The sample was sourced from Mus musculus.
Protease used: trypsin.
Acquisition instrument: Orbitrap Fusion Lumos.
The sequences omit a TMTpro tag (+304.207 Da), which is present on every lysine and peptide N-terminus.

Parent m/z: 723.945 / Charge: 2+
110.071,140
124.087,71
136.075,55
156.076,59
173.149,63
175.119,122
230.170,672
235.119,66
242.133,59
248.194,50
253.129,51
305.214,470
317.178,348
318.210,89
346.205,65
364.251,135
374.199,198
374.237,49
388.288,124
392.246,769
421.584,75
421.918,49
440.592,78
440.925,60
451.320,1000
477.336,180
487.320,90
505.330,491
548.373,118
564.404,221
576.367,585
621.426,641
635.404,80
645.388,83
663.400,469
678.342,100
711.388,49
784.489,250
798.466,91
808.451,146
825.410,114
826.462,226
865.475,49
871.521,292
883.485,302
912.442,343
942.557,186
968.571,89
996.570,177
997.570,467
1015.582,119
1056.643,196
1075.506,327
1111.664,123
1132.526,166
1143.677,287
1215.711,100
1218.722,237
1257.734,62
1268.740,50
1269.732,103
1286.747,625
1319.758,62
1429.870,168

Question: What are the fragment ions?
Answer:
m/z 451.320: y1+
m/z 392.246: b1+
m/z 621.426: y3+
m/z 576.367: b3+
m/z 505.330: b2+
m/z 305.214: whole tag
m/z 663.400: b4+
m/z 883.485: b6+
m/z 871.521: y5+
m/z 784.489: y4+
m/z 826.462: b5+
m/z 564.404: y2+
m/z 942.557: y6+
m/z 477.336: a2+
m/z 996.570: b7+
m/z 808.451: b5-H2O+
m/z 364.251: a1+
m/z 548.373: a3+
m/z 798.466: a5+
m/z 487.320: b2-H2O+
m/z 968.571: a7+
m/z 645.388: b4-H2O+
m/z 635.404: a4+
m/z 136.075: Y immonium
m/z 865.475: b6-H2O+

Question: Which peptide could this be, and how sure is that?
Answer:
  SLASYGLK (confident)

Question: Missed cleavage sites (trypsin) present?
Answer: No.

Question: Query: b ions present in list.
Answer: b1, b2, b3, b4, b5, b6 and b7.